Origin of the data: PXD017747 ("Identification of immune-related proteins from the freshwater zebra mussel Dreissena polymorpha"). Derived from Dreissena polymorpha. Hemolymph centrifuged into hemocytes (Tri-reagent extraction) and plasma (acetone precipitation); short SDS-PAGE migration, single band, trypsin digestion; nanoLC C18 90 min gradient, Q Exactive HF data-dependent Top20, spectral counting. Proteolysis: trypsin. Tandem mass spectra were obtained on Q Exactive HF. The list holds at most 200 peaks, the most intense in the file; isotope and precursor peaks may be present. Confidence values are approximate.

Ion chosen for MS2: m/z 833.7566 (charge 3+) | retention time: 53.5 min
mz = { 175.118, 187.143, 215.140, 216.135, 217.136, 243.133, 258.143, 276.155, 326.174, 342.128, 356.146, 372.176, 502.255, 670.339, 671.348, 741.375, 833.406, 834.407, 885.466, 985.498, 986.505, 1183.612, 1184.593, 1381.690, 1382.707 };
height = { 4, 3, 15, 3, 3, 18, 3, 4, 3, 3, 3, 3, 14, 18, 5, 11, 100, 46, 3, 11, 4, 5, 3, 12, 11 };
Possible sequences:
  IEETLTSESKPTPTPFAPAPEEK (confidence 0.90)
PTMs: none
Calculated mass: 2498.2428 Da
Precursor error: +2.1 ppm
Matched intensity: 43%
Bonds covered: 9 of 22
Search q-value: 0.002
Taxon: Dreissena polymorpha
Precursor neutral mass: 2498.248 Da
Order not fixed by the main ion series: I1-E2, T4-K10, P11-T12, P13-T14, P15-F16, P18-A19, P20-E21, E22-K23
Identified fragments: 243.133 b2 | 670.339 y6 | 215.140 a2 | 502.255 y4 | 1381.690 y13 | 985.498 y9 | 741.375 y7 | 1183.612 y11 | 671.348 y6+i | 276.155 y2 | 986.505 y9+i | 356.146 internal-PEE | 372.176 b3 | 216.135 internal-SK | 1184.593 y22-H2O(2+) | 258.143 y2-H2O